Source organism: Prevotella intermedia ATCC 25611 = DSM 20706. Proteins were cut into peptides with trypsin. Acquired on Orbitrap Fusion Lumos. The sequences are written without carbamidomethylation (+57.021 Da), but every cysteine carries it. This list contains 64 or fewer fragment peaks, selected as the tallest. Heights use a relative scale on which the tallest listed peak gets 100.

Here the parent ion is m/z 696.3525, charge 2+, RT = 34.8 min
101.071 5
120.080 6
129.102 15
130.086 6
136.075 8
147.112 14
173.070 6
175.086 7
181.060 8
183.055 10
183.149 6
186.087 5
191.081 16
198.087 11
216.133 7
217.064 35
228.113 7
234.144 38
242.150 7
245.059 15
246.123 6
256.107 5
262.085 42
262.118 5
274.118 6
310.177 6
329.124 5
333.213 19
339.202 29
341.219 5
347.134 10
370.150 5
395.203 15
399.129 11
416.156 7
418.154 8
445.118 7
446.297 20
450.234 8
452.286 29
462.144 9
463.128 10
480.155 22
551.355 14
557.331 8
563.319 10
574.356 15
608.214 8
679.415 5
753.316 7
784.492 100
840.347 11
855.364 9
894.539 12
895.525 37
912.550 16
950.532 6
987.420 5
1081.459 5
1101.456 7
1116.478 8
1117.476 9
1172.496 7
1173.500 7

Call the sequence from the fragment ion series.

The precursor appears at m/z 696.3525 with charge 2+; its neutral mass is 1390.690 Da.

y fragments, read from the C-terminus, starting with one water and one proton (19.018):
y1 147.112: +128.094 = K
y2 234.144: +87.032 = S
y3 333.213: +99.069 = V
y4 446.297: +113.084 = L/I
y5 574.356: +128.059 = Q
y7 784.492: +210.136 = a gap consistent with L/I + P
y8 912.550: +128.058 = Q
Beyond the last y ion, up to the whole peptide (MH+): 479.15 = a gap, not read here

Series: b; read from: N-terminus; start: a proton (1.007):
b2 262.085: +261.078 = a gap consistent with C(+57.02) + T, or M(+15.99) + N
b ion 480.155: +218.070 = a gap consistent with A + M(+15.99), or M + S
b ion 608.214: +128.059 = Q

So far the sequence reads [261.078 Da][218.070 Da]Q[210.136 Da]QLVSK, with masses in place of the unread parts. L = Leu or Ile.

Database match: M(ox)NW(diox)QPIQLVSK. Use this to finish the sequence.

The gap of 261.078 is M(ox)N, calculated 261.078.
The gap of 218.070 is W(diox), calculated 218.069.
The gap of 210.136 is PI, calculated 210.137.
Total: 1390.691 Da calculated, 1390.690 Da from the precursor.

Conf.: 90%
Assigned peaks:
imm Q 101.071
y1-H2O 129.102
y1-NH3 130.086
y1 147.112
b2-CH4SO 198.087
y2-H2O 216.133
y2 234.144
int IQ 242.150
b2-NH3 245.059
b2 262.085
y3 333.213
int QPI 339.202
int QLV 341.219
int W(diox)Q 347.134
b3-CH4SO 416.156
y4 446.297
int PIQL 452.286
b3-H2O 462.144
b3-NH3 463.128
b3 480.155
int PIQLV 551.355
y5-NH3 557.331
y5 574.356
b4 608.214
y7 784.492
y8-H2O 894.539
y8-NH3 895.525
y8 912.550